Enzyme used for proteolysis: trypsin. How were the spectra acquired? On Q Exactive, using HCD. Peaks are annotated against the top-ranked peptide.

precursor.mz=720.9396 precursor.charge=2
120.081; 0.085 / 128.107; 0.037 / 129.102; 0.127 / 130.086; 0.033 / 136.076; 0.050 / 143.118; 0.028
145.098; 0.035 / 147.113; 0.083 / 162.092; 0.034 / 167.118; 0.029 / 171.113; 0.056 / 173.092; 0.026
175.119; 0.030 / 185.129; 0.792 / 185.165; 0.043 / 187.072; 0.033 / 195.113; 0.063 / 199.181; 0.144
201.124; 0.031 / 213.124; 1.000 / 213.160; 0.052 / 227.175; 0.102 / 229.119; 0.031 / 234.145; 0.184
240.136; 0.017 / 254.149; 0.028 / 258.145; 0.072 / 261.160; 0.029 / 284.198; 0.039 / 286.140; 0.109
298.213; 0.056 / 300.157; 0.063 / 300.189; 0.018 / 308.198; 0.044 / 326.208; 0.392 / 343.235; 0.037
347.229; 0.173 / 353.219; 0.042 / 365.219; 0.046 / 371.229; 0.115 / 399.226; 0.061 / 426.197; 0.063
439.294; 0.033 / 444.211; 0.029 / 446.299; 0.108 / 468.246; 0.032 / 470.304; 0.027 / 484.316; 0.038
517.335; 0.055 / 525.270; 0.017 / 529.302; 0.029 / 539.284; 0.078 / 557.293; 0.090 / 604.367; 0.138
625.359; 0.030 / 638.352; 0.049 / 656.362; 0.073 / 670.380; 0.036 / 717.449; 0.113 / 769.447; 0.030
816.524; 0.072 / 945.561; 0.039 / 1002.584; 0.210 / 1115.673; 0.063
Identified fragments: y1 +K at 147.11, y2 +S at 234.15, y3 +L at 347.23, y4 +V at 446.30, y5 +A at 517.34, y6 +S at 604.37, y7 +L at 717.45, y8 +V at 816.52, y9 +E at 945.56, y10 +G at 1002.58, y11 +I at 1115.67, b2 +(+42.01)-GL at 213.12, b3 +L at 326.21, b4 +I at 439.29, b6 +GE at 625.36, y1-H2O at 129.10, y1-NH3 at 130.09, b2-H2O at 195.11, b3-H2O at 308.20, a2 at 185.13, a3 at 298.21, int(IG-CO) at 143.12, int(IG) at 171.11, int(VL-CO) at 185.17, int(GE) at 187.07, int(LL-CO) at 199.18, int(LS) at 201.12, int(VL) at 213.16, int(LL) at 227.18, int(EV) at 229.12, int(SAV-H2O) at 240.14, int(SAV) at 258.15, int(LIG) at 284.20, int(GEV) at 286.14, int(IGE) at 300.16, int(VLS) at 300.19, int(VLSA) at 371.23, int(IGEV) at 399.23
Best hit: (+42.01)-GLLIGEVLSAVLSK (highly likely, 85%); anything else (less likely, 15%)
PTMs: acetylation on the N-terminus
Theoretical neutral mass: 1439.8599 Da
Precursor mass error: +3.3 ppm
Measured neutral mass: 1439.865 Da